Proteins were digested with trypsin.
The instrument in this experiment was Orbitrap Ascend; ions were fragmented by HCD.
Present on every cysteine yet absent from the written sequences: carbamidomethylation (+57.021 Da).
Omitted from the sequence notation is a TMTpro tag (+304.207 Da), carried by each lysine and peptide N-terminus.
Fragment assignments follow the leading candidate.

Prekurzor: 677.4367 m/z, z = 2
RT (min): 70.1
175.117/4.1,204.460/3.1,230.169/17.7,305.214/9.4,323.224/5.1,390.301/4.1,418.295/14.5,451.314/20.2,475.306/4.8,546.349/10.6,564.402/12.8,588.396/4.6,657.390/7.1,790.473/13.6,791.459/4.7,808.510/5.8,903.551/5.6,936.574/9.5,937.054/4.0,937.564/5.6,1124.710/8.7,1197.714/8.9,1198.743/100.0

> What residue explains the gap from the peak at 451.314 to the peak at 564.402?
Difference 113.088, in line with leucine or isoleucine (L/I) (residue mass 113.084).

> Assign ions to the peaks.
* 305.214 = intact tag
* 390.301 = a1
* 418.295 = b1
* 451.314 = y1
* 546.349 = b3
* 564.402 = y2
* 790.473 = b5
* 808.510 = y4
* 903.551 = b6
* 936.574 = y6

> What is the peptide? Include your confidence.
LAGPFLK
How sure: strong
Could also be: none

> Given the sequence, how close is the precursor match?
Error in ppm: -6.5 (calculated m/z 677.4411).

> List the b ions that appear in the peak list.
b1, b3, b5 and b6.

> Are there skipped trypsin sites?
No missed cleavages.